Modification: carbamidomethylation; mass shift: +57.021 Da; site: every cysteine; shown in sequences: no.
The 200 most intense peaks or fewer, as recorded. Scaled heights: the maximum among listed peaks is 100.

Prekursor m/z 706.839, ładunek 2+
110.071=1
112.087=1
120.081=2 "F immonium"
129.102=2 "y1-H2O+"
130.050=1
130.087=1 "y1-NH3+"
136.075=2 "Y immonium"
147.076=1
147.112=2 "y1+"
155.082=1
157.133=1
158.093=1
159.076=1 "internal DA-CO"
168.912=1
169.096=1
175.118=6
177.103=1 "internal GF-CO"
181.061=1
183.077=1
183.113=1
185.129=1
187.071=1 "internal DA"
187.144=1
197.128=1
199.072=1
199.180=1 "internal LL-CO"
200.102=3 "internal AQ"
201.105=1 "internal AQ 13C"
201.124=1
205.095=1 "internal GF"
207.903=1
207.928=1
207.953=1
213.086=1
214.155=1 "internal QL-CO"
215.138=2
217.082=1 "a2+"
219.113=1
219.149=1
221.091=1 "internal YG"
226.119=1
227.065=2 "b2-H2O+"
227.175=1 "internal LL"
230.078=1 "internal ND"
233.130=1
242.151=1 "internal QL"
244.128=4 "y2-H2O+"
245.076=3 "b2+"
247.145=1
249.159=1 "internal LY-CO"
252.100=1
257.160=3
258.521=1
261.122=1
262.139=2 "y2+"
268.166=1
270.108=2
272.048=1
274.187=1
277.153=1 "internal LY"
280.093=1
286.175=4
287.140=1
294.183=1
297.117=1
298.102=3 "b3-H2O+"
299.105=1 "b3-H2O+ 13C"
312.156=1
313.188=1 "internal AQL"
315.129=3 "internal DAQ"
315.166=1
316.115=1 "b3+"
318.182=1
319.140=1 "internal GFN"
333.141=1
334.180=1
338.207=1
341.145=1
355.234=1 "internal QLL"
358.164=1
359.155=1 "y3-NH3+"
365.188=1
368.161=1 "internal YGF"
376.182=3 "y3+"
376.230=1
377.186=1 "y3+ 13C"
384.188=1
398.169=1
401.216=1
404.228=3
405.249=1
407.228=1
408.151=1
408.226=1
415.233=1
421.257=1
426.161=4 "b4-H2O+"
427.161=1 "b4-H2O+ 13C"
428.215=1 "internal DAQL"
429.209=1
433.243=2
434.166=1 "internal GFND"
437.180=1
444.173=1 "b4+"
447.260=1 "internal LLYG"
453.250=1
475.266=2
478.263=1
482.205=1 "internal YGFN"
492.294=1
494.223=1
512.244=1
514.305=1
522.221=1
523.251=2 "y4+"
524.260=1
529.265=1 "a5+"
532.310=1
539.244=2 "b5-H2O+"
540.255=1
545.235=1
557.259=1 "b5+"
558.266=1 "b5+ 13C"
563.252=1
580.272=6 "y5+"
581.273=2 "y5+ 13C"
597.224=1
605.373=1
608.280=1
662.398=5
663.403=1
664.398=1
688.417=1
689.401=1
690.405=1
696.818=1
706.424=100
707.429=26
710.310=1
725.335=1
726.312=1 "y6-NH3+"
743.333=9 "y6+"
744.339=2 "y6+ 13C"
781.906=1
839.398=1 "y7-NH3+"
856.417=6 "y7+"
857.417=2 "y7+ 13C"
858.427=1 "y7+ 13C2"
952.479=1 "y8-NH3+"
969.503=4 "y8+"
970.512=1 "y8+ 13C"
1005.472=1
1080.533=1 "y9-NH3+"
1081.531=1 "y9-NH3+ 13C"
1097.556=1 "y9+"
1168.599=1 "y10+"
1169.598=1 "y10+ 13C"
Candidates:
  EDAQLLYGFNDK, firm, 99%
Monoisotopic mass: 1411.6620 Da | Bond coverage: 10 of 11 | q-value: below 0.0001 | Residues whose order the peaks leave open: E1-D2

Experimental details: The protein sample was treated with trypsin for digestion. Recorded with HCD fragmentation (instrument: Q Exactive).